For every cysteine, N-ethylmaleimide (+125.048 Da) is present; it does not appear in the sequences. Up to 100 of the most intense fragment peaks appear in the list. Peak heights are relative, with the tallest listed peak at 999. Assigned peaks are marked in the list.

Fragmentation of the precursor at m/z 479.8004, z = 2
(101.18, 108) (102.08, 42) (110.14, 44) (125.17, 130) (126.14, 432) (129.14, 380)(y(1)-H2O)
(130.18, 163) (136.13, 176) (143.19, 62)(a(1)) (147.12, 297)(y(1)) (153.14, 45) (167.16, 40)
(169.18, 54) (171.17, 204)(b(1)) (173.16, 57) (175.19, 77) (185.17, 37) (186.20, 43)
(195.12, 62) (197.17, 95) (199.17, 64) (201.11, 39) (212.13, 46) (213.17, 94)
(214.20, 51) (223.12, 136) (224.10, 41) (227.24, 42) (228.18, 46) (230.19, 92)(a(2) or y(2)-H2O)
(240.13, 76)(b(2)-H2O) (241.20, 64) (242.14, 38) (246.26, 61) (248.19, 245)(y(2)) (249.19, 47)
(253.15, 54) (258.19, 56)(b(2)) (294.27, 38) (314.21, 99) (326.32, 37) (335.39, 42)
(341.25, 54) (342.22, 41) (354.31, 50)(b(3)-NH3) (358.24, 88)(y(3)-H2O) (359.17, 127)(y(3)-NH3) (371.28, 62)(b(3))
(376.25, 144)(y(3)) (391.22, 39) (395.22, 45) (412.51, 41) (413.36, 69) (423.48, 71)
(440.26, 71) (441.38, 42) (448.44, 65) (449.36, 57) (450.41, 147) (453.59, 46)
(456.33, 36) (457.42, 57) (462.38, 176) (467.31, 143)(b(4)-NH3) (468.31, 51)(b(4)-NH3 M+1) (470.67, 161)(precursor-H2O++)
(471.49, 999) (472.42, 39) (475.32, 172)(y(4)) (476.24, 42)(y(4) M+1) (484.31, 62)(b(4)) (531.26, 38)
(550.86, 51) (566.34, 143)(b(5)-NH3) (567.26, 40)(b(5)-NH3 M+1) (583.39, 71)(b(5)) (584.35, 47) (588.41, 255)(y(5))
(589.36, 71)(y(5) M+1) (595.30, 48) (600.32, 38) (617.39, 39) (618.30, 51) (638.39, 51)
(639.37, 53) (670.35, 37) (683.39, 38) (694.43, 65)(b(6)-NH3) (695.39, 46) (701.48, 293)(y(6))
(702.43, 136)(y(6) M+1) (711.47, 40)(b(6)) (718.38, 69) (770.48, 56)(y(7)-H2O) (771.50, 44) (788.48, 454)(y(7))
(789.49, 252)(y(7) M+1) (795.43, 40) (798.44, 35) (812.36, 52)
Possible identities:
1. [Acetyl]-KSLLVQTK [high]
Modifications: acetylation on the N-terminus
Molecular formula: C43H79N11O13
Matched intensity: 44%
Cleavages seen: 7 of 7
Measured neutral mass: 957.586 Da
Order taken from the database: none

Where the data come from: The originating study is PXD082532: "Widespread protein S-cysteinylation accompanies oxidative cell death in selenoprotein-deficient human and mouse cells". Species in the dataset: Homo sapiens and Mus musculus. Experimental condition: extract: in-gel tryptic digest. Proteolysis was carried out with trypsin. Recorded with HCD fragmentation (instrument: Orbitrap Fusion Lumos). Expect fragment mass errors of up to 0.5 m/z.